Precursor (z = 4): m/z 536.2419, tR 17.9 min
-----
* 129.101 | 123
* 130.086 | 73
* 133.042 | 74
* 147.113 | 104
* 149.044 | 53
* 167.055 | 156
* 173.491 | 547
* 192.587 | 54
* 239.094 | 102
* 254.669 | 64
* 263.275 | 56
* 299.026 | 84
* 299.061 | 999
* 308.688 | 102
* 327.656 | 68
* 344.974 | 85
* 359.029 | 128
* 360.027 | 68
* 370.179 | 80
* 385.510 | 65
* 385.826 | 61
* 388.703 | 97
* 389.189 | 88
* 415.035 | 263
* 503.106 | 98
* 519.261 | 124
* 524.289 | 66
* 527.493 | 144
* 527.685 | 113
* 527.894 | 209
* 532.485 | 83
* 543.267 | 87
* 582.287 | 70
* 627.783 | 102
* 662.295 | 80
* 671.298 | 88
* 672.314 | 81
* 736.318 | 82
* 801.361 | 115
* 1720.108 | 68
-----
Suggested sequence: RPKPHC(cam)FNC(cam)GSEEHQMK, 0.99
Modified residues: carbamidomethylation on C6 and carbamidomethylation on C9; Chemical formula: C88H136N30O27S3; Monoisotopic mass: 2140.9353 Da; Precursor mass error: +1.5 ppm; Explained intensity: 27%; Cleavages seen: 8 of 16; Protein match: Zinc finger CCHC domain-containing protein 8 (Zcchc8, Q9CYA6); Position in protein: 227-243; Taxon: Mus musculus; Order not shown by the fragments: R1-H5, F7-N8, C9-G10, H14-M16
Assigned peaks:
y1-H2O+ 129.101
y1-NH3+ 130.086
imm C(cam) 133.042
y1+ 147.113
b5++ 308.688
y5-H2O++ 327.656
b6++ 388.703
y3-NH3+ 389.189
b8++ 519.261
y4+ 543.267
b10++ 627.783
b11-H2O++ 662.295
b11++ 671.298
y5+ 672.314
y6+ 801.361

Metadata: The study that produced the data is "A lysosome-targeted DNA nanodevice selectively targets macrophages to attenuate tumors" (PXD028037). Organism of origin: Mus musculus. Digestion protease: trypsin. Instrument: Orbitrap Fusion Lumos; fragmentation: HCD.